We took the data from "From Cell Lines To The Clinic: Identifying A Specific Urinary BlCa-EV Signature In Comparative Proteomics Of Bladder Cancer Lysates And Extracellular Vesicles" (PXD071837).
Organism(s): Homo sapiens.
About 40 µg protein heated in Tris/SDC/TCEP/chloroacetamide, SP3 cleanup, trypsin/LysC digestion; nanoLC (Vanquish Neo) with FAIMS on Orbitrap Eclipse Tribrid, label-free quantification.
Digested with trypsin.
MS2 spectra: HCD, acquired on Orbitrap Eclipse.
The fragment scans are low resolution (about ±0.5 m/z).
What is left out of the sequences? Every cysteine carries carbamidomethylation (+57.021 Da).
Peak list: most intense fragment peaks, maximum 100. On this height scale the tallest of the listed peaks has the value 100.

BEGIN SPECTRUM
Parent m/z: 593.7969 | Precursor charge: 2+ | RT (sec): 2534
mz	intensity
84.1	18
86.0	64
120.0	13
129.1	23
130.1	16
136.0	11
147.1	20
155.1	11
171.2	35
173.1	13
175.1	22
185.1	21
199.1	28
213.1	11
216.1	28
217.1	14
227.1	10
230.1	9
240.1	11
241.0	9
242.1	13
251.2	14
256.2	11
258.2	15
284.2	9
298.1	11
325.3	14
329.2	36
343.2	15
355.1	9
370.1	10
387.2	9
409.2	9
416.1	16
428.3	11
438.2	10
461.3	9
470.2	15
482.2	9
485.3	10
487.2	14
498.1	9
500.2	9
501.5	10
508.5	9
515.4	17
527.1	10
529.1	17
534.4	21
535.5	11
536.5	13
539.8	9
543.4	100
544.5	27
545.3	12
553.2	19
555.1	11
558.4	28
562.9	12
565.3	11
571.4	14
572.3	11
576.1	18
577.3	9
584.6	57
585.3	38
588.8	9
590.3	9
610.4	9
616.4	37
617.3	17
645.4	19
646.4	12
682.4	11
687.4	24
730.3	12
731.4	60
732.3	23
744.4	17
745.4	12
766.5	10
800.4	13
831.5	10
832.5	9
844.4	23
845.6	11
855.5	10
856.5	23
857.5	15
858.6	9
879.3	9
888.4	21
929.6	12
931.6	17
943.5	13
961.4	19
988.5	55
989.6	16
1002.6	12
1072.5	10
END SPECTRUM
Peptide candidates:
* TPGSIDTWPGR, 99%
PTMs: none
Theoretical neutral mass: 1185.5778 Da
Mass error: +1.2 ppm
Share of listed intensity explained: 38%
Backbone bonds with an ion: 9 of 10
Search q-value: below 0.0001
Protein match: Isoform 3 of Uroplakin-3b (UPK3B, Q9BT76-3)
Location: 183-193
Taxon: Homo sapiens
Measured neutral mass: 1185.579 Da
Interpreted peaks: 543.4 = y10^2+ | 86.0 = immonium L/I | 731.4 = y6 | 584.6 = precursor-H2O^2+ | 988.5 = y9 | 616.4 = y5 | 329.2 = y3 | 171.2 = a2 | 199.1 = b2 | 732.3 = y6 isotope | 844.4 = y7 | 175.1 = y1 | 515.4 = y4 | 617.3 = y5 isotope | 931.6 = y8 | 989.6 = y9 isotope | 343.2 = b4 | 325.3 = b4-H2O | 256.2 = b3 | 845.6 = y7 isotope